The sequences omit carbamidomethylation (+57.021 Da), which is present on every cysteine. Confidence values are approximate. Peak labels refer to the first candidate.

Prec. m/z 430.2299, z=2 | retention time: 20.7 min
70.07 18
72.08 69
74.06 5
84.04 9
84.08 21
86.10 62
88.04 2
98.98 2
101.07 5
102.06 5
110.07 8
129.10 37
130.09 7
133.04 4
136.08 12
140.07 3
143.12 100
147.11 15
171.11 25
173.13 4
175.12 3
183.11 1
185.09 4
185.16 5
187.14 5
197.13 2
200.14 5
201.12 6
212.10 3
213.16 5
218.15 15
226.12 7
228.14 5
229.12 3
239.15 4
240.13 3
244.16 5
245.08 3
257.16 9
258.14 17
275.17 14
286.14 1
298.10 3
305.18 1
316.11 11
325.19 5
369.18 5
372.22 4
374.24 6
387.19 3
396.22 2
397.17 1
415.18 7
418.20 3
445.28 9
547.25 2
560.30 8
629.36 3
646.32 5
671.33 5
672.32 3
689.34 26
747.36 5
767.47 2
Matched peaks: 143.12 a2, 72.08 imm V, 129.10 y1-H2O, 689.34 y6, 171.11 b2, 84.08 imm K-NH3, 258.14 y2-NH3, 147.11 y1, 275.17 y2, 316.11 internal-EDA, 257.16 y2-H2O, 445.28 y4, 84.04 imm E-H2O, 560.30 y5, 130.09 y1-NH3, 415.18 b4, 201.12 internal-VE-CO, 374.24 y3, 200.14 internal-VQ-CO, 102.06 imm E, 101.07 imm Q, 671.33 y6-H2O, 228.14 internal-VQ, 298.10 internal-EDA-H2O, 245.08 internal-ED, 387.19 a4, 672.32 y6-NH3, 229.12 internal-VE, 88.04 imm D, 397.17 b4-H2O, 286.14 internal-DAV
Best candidate: AVEDAVQK (confident)
Modifications: none | Chemical formula: C36H62N10O14 | Calculated monoisotopic mass: 858.4447 Da | Error: +0.6 ppm | Explained intensity: 67% | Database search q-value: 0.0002 | Protein: Hydroxysteroid dehydrogenase-like protein 2 (MEDL_53305, A0A8S3U654) | Species: Mytilus edulis | Residues the ladder does not order: A1-V2

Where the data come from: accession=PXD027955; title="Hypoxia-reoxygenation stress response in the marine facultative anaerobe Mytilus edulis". Origin (species): Mytilus edulis. Recorded for this sample: material: digestive gland mitochondria; extract: phosphoprotein enrichment; treatment: hypoxia-reoxygenation (10 min anoxia, 15 min reoxygenation). The protease here was trypsin. Instrument: Q Exactive.